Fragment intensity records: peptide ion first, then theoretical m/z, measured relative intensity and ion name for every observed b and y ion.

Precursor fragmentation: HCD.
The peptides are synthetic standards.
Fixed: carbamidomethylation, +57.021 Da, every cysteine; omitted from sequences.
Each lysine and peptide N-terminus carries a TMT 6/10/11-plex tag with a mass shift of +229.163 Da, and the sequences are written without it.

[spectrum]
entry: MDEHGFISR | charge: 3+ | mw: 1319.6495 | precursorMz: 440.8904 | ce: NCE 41
| mass | height | Annotation |
| :-: | :-: | :-: |
| 175.119 | 27 | y1+ |
| 262.151 | 10 | y2+ |
| 358.696 | 5 | y6++ |
| 361.211 | 14 | b1+ |
| 371.673 | 10 | b4++ |
| 375.235 | 12 | y3+ |
| 400.184 | 6 | b5++ |
| 476.238 | 100 | b2+ |
| 522.303 | 13 | y4+ |
| 579.325 | 54 | y5+ |
| 605.280 | 46 | b3+ |
| 716.384 | 4 | y6+ |
| 799.361 | 1 | b5+ |

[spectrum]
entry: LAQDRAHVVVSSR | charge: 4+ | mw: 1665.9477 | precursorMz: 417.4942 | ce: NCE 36
| mass | height | Annotation |
| :-: | :-: | :-: |
| 175.119 | 30 | y1+ |
| 262.151 | 5 | y2+ |
| 341.196 | 3 | b7+++ |
| 343.254 | 6 | b1+ |
| 349.183 | 28 | y3+ |
| 407.243 | 22 | b5++ |
| 414.291 | 4 | b2+ |
| 442.761 | 14 | b6++ |
| 448.251 | 52 | y4+ |
| 469.275 | 1 | b11+++ |
| 511.291 | 100 | b7++ |
| 542.350 | 2 | b3+ |
| 547.320 | 38 | y5+ |
| 560.825 | 12 | b8++ |
| 610.359 | 2 | b9++ |
| 646.388 | 3 | y6+ |
| 657.377 | 8 | b4+ |
| 662.858 | 1 | y12++ |
| 884.515 | 4 | b6+ |
| 1021.574 | 2 | b7+ |

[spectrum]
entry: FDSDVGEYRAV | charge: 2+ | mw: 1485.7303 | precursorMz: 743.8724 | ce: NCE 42
| mass | height | Annotation |
| :-: | :-: | :-: |
| 118.086 | 4 | y1+ |
| 189.123 | 6 | y2+ |
| 345.224 | 7 | y3+ |
| 377.239 | 15 | b1+ |
| 492.266 | 35 | b2+ |
| 508.288 | 46 | y4+ |
| 579.298 | 6 | b3+ |
| 637.330 | 1 | y5+ |
| 649.814 | 5 | b9++ |
| 685.333 | 1 | b10++ |
| 694.325 | 100 | b4+ |
| 793.420 | 52 | y7+ |
| 850.414 | 23 | b6+ |
| 908.447 | 2 | y8+ |
| 979.457 | 23 | b7+ |
| 995.479 | 20 | y9+ |
| 1110.506 | 5 | y10+ |
| 1142.520 | 3 | b8+ |

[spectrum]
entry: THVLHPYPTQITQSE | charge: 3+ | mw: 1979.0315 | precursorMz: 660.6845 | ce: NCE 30
| mass | height | Annotation |
| :-: | :-: | :-: |
| 148.060 | 18 | y1+ |
| 235.092 | 44 | y2+ |
| 331.218 | 2 | b1+ |
| 363.151 | 6 | y3+ |
| 409.248 | 12 | b5++ |
| 457.774 | 3 | b6++ |
| 464.199 | 5 | y4+ |
| 468.277 | 3 | b2+ |
| 539.306 | 28 | b7++ |
| 567.345 | 5 | b3+ |
| 587.832 | 2 | b8++ |
| 638.356 | 16 | b9++ |
| 680.429 | 11 | b4+ |
| 702.385 | 100 | b10++ |
| 758.927 | 58 | b11++ |
| 809.451 | 20 | b12++ |
| 817.488 | 24 | b5+ |
| 873.480 | 17 | b13++ |
| 1077.604 | 12 | b7+ |

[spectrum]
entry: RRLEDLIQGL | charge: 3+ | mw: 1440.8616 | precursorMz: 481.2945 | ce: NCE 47
| mass | height | Annotation |
| :-: | :-: | :-: |
| 132.102 | 21 | y1+ |
| 189.123 | 9 | y2+ |
| 271.690 | 4 | b2++ |
| 328.232 | 2 | b3++ |
| 386.271 | 2 | b1+ |
| 392.753 | 19 | b4++ |
| 450.267 | 100 | b5++ |
| 506.809 | 7 | b6++ |
| 563.351 | 2 | b7++ |
| 899.526 | 1 | b5+ |

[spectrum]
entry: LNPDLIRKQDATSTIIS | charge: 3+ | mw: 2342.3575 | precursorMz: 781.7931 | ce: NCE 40
| mass | height | Annotation |
| :-: | :-: | :-: |
| 106.050 | 3 | y1+ |
| 219.134 | 31 | y2+ |
| 343.254 | 67 | b1+ |
| 457.297 | 74 | b2+ |
| 526.327 | 5 | b7++ |
| 554.350 | 4 | b3+ |
| 646.867 | 2 | y10++ |
| 669.377 | 100 | b4+ |
| 704.956 | 2 | b8++ |
| 768.985 | 3 | b9++ |
| 781.459 | 33 | y12++ |
| 782.461 | 55 | b5+ |
| 826.498 | 43 | b10++ |
| 838.001 | 3 | y13++ |
| 862.017 | 4 | b11++ |
| 895.545 | 8 | b6+ |
| 912.541 | 10 | b12++ |
| 956.057 | 11 | b13++ |
| 1006.581 | 11 | b14++ |
| 1063.123 | 2 | b15++ |

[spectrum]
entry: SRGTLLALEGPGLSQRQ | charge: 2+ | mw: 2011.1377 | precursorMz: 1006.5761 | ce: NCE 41
| mass | height | Annotation |
| :-: | :-: | :-: |
| 147.076 | 60 | y1+ |
| 303.178 | 21 | y2+ |
| 317.202 | 22 | b1+ |
| 473.303 | 28 | b2+ |
| 521.335 | 12 | b8++ |
| 585.856 | 17 | b9++ |
| 614.367 | 60 | b10++ |
| 691.394 | 26 | y13++ |
| 744.457 | 15 | b5+ |
| 842.448 | 100 | y8+ |
| 857.541 | 20 | b6+ |
| 928.578 | 33 | b7+ |
| 933.542 | 22 | b16++ |
| 971.490 | 20 | y9+ |
| 1041.662 | 18 | b8+ |
| 1084.575 | 18 | y10+ |
| 1170.704 | 52 | b9+ |
| 1227.726 | 26 | b10+ |
| 1381.800 | 21 | b12+ |

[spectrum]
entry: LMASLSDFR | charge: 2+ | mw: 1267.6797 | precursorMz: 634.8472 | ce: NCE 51
| mass | height | Annotation |
| :-: | :-: | :-: |
| 175.119 | 73 | y1+ |
| 322.187 | 100 | y2+ |
| 343.254 | 44 | b1+ |
| 474.295 | 34 | b2+ |
| 545.332 | 26 | b3+ |
| 632.364 | 19 | b4+ |
| 947.507 | 1 | b7+ |

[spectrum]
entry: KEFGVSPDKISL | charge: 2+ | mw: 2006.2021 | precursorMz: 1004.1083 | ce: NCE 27
| mass | height | Annotation |
| :-: | :-: | :-: |
| 689.476 | 67 | y4+ |
| 838.503 | 33 | b9++ |
| 895.045 | 100 | b10++ |
| 938.561 | 33 | b11++ |
| 1318.741 | 33 | b8+ |